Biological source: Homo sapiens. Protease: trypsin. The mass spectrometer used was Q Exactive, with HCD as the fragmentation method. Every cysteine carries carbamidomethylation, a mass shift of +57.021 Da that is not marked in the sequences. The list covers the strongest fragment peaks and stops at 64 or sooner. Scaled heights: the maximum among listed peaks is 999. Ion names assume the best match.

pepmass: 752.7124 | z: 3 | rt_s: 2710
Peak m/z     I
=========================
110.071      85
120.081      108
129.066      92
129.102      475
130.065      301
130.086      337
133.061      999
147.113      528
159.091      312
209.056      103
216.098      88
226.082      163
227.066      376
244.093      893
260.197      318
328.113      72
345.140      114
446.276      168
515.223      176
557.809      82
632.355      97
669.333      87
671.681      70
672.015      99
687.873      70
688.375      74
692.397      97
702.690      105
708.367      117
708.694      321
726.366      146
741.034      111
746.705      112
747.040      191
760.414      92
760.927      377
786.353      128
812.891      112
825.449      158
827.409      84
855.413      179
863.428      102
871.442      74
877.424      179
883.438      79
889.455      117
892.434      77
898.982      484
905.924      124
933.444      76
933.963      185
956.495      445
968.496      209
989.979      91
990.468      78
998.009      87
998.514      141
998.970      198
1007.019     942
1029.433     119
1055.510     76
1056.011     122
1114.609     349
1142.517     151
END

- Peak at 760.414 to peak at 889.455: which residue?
  Spacing 129.041 -> glutamate (E), residue mass 129.043.

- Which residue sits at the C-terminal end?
  Lysine, i.e. K.

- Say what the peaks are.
  147.113	y1 +K
260.197	y2 +L
446.276	y3 +W
632.355	y4 +W
760.414	y5 +Q
889.455	y6 +E
1114.609	y8 +PK
557.809	y8++
692.397	y10++ +RI
760.927	y11++ +H
825.449	y12++ +E
898.982	y13++ +F
956.495	y14++ +D
1007.019	y15++ +T
671.681	y15+++
244.093	b2 +DQ
345.140	b3 +T
1029.433	b8
515.223	b8++
1142.517	b9 +I
812.891	b13++
905.924	b14++ +W
998.970	b15++ +W
1055.510	b16++ +L
129.102	y1-H2O
130.086	y1-NH3
871.442	y6-H2O
998.009	y15-H2O++
998.514	y15-NH3++
226.082	b2-H2O
227.066	b2-NH3
328.113	b3-NH3
216.098	a2
746.705	prec-H2O+++
747.040	prec-NH3+++
669.333	PKEQW internal
855.413	PKEQWW internal
110.071	immonium H
120.081	immonium F
159.091	immonium W
672.015	y15+++ M+1
1056.011	b16++ M+1

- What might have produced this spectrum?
  DQTDFEHRIPKEQWWLK [99%]